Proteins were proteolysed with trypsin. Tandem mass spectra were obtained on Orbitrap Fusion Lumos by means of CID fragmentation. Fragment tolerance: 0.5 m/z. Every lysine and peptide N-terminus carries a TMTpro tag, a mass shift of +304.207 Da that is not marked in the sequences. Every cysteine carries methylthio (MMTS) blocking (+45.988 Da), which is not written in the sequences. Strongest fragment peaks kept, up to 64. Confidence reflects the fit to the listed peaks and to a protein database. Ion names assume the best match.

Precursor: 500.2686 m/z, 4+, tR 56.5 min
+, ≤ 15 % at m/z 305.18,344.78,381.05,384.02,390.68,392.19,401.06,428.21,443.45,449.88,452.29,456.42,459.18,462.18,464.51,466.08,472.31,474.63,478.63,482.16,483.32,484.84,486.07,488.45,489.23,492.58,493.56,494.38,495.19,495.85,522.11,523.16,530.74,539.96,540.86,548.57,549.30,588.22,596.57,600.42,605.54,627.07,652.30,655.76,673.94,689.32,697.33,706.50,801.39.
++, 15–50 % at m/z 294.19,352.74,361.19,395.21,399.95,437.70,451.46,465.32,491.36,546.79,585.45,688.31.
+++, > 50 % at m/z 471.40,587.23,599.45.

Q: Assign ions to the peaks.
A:
y4²⁺ 294.19
y5²⁺ 344.78
y2 361.19
b4²⁺ 395.21
b8³⁺ 399.95
b9³⁺ 437.70
y11³⁺ 449.88
b10³⁺ 471.40
b12³⁺ 546.79
y4 587.23
y4 M+1 588.22
b8²⁺ 599.45
y10²⁺ 605.54
b3 652.30
y5 688.31
y5 M+1 689.32
b10²⁺ 706.50
y6 801.39

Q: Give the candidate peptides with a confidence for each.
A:
1) FAEHLSAHITPEWR 99%

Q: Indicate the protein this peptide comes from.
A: Solute carrier family 53 member 1 (XPR1, Q9UBH6), residues 3 to 16.

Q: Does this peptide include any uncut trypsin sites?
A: The peptide contains none.